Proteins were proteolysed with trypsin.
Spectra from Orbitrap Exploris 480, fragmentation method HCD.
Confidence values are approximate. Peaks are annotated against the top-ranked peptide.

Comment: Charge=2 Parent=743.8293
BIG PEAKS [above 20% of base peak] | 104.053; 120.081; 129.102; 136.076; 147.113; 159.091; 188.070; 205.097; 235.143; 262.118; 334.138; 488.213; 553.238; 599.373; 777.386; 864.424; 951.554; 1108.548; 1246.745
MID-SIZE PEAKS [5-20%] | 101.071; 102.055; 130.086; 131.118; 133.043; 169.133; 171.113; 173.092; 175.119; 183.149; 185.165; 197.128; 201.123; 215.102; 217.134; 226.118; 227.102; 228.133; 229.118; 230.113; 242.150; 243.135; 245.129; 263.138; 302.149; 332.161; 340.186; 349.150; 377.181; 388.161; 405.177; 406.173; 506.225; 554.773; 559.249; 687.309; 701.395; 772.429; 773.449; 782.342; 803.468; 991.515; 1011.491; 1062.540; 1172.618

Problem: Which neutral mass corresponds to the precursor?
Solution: It is 1485.644 Da, since (m/z − 1.00728) × 2 gives that value.

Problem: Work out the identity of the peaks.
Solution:
y(1)+	205.097
y(2)+	262.118
y(3)+	349.150
y(4)+	406.173
y(5)+	553.238
y(7)+	782.342
b(3)+	334.138
b(4)+	405.177
b(5)+	506.225
y(4)-H2O+	388.161
b(5)-H2O+	488.213
b(6)-H2O+	559.249
b(8)-H2O+	687.309
a(4)+	377.181
internal TAG	230.113
imm Q	101.071
imm F	120.081
imm W	159.091

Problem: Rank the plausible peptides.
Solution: ADFATAGATQFGSGW 99%

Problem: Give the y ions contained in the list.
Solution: y1, y2, y3, y4, y5 and y7.

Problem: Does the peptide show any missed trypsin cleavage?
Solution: No.

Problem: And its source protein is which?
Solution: Superoxide dismutase (sodA, Q1MJM3, Rhizobium johnstonii), residues 113 to 127; number of other genes with the same peptide: 3.

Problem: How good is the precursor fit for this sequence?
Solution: Theoretical m/z = 743.8335, thus error = -5.7 ppm.